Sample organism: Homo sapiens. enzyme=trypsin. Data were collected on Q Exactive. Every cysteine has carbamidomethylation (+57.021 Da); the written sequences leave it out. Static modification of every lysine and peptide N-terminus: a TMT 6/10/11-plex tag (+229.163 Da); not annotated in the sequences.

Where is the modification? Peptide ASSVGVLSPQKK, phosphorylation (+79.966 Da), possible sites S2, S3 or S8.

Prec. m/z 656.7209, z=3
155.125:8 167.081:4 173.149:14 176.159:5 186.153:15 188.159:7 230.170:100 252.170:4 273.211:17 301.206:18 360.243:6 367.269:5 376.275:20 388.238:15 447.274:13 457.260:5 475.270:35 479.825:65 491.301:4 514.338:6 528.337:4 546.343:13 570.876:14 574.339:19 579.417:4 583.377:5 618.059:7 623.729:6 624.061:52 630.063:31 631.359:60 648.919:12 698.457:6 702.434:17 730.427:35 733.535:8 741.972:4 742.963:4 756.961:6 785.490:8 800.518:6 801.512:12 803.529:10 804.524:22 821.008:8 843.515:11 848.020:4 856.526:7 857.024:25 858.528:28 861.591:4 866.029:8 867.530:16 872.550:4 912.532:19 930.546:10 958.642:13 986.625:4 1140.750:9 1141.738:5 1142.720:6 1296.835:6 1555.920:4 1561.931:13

The modified residue is S8: ASSVGVLS[+79.9663]PQKK. When tested against b3 at 475.270, b5 at 631.359 and b6 at 730.427, the placement at S8 holds and the placement at S3 does not. Putting the modification on S8 matches b3 at 475.270, b5 at 631.359 and b6 at 730.427; putting it on S2 does not.

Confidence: very strong
Annotated peaks: 376.275 y1, 733.535 y2, 367.269 y2^2, 861.591 y3, 958.642 y4, 479.825 y4^2, 301.206 b1, 388.238 b2, 475.270 b3, 574.339 b4, 631.359 b5, 730.427 b6, 843.515 b7, 514.338 y5-H3PO4^2, 1140.750 y6-H3PO4, 570.876 y6-H3PO4^2, 1296.835 y8-H3PO4, 648.919 y8-H3PO4^2, 698.457 y9-H3PO4^2, 741.972 y10-H3PO4^2, 785.490 y11-H3PO4^2, 457.260 b3-H2O, 912.532 b8-H3PO4, 273.211 a1, 360.243 a2, 447.274 a3, 546.343 a4, 702.434 a6, 624.061 parent-H3PO4^3, 583.377 internal PQK, 230.170 cleaved tag